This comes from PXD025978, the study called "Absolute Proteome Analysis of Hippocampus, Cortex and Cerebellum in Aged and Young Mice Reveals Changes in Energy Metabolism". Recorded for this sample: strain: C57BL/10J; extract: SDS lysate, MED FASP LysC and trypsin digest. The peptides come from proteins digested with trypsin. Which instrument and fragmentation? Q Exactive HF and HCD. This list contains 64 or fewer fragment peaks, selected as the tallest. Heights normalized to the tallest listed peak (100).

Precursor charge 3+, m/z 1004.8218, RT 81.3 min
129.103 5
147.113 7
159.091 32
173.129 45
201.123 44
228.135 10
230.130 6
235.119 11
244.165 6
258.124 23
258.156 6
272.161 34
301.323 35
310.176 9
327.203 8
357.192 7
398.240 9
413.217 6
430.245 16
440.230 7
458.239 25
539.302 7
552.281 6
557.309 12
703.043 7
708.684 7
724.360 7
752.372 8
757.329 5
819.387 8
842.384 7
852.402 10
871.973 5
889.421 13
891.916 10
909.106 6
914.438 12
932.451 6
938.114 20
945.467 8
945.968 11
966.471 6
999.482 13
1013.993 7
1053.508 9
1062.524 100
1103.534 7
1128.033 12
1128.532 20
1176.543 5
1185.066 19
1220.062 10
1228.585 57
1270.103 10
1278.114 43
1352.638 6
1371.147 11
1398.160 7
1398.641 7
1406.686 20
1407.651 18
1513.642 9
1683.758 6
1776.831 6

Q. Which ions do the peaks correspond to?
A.
129.103	y1-H2O
147.113	y1
159.091	imm(W)
173.129	a2
201.123	b2
230.130	int AW-CO
235.119	int PH
244.165	a3
258.124	int AW
272.161	b3
310.176	y2
357.192	int VAW
430.245	a4
440.230	b4-H2O
458.239	b4
539.302	b5-H2O
552.281	y8(2+)
557.309	b5
724.360	y5
752.372	y12(2+)
889.421	b8
914.438	y23(3+)
938.114	y24(3+)
945.467	y16(2+)
945.968	y16(2+)+i
966.471	y7
1013.993	y17(2+)
1053.508	y18-H2O(2+)
1062.524	y18(2+)
1103.534	y8
1128.033	y19(2+)
1128.532	y19(2+)+i
1176.543	y20-NH3(2+)
1185.066	y20(2+)
1220.062	y21-NH3(2+)
1228.585	y21(2+)
1278.114	y22(2+)
1371.147	y23(2+)
1398.160	y24-NH3(2+)
1406.686	y24(2+)
1776.831	y15

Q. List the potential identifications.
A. TVAWVSNMPHLSADIESAHIEREEYK
Probability correct: 99%
Could also be: none close